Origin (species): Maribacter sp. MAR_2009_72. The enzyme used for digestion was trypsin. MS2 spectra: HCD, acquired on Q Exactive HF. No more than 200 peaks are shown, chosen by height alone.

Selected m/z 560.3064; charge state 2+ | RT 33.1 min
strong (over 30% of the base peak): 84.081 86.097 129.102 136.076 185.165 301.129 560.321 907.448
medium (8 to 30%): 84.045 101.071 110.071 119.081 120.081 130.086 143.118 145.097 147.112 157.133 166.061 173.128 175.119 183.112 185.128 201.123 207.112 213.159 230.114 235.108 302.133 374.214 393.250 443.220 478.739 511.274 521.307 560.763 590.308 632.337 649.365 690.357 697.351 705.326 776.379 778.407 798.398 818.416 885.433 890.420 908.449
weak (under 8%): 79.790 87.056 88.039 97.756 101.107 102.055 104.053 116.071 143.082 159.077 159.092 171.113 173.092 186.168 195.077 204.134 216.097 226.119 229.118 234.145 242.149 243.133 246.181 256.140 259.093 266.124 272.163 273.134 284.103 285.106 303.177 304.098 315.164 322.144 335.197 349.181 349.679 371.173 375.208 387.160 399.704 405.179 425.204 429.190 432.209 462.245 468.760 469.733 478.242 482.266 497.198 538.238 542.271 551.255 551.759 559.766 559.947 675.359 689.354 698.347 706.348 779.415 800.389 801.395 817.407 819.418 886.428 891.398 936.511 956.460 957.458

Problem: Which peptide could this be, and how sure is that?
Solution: VIEEQGAFVK (high)

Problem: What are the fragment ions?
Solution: 147.11 -> y1, 246.18 -> y2, 393.25 -> y3, 521.31 -> y5, 649.37 -> y6, 778.41 -> y7, 907.45 -> y8, 213.16 -> b2, 129.10 -> y1-H2O, 130.09 -> y1-NH3, 632.34 -> y6-NH3, 890.42 -> y8-NH3, 185.17 -> a2, 84.05 -> immonium E-H2O, 84.08 -> immonium K-NH3, 86.10 -> immonium L/I, 101.07 -> immonium Q, 101.11 -> immonium K, 102.06 -> immonium E, 120.08 -> immonium F, 186.17 -> a2 M+1, 779.42 -> y7 M+1, 908.45 -> y8 M+1

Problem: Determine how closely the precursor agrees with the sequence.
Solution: A theoretical m/z of 560.3059 puts the error at +1.0 ppm.

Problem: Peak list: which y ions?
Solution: y1, y2, y3, y5, y6, y7 and y8.

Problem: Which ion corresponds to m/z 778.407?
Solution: Ion: y7. m/z: 778.407. Corresponds to the last 7 residues (EQGAFVK), charge 1+.